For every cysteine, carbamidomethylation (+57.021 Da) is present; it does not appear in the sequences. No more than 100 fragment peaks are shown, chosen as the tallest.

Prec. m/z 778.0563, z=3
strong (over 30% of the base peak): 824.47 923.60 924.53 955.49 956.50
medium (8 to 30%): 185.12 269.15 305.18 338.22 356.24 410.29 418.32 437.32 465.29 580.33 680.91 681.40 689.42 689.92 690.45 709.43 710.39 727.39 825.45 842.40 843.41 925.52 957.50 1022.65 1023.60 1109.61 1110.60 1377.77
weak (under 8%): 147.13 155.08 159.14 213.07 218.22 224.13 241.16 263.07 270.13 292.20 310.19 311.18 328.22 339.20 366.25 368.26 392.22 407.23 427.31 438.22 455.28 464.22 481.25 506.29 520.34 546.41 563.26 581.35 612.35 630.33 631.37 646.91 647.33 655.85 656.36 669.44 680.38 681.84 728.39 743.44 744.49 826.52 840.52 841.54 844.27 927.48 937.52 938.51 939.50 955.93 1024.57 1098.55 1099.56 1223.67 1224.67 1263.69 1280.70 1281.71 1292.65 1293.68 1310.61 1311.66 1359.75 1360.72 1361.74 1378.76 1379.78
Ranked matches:
  DPPGNVFDIPGNSVVDYQLSAK: 99%
Cleavages seen: 17 of 21
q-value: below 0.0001
Measured neutral mass: 2331.147 Da
Marked peaks: y(1) = 147.13; a(2) = 185.12; b(2) = 213.07; y(2) = 218.22; b(3)-H2O = 292.20; y(3) = 305.18; b(3) = 310.19; y(4) = 418.32; b(5)-NH3 = 464.22; b(5) = 481.25; y(5) = 546.41; b(6)-NH3 = 563.26; b(6) = 580.33; b(6) isotope = 581.35; b(13)++ = 655.85; y(13)++ = 689.42; y(6) = 709.43; b(7) = 727.39; b(7) isotope = 728.39; y(7) = 824.47; y(7) isotope = 825.45; b(8) = 842.40; b(8) isotope = 843.41; y(8) = 923.60; y(8) isotope = 924.53; b(9)-H2O = 937.52; b(9)-NH3 = 938.51; b(9)-NH3 isotope = 939.50; b(9) = 955.49; y(9) = 1022.65; y(9) isotope = 1023.60; y(10) or b(11) = 1109.61; y(12)-NH3 = 1263.69; y(12) = 1280.70; y(12) isotope = 1281.71; b(13)-H2O = 1292.65; b(13) = 1310.61; b(13) isotope = 1311.66; y(13)-H2O = 1359.75; y(13) = 1377.77; y(13) isotope = 1378.76

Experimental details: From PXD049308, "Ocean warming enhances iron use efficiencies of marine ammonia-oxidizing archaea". The biological source of the sample is Nitrosopumilus maritimus SCM1. Conditions of this sample: strain: SCM1; material: whole cells; medium: trace metal clean medium with 1 mM ammonia. Digestion protease: trypsin. The peptides were measured on Orbitrap Fusion. Fragment tolerance: 0.5 m/z.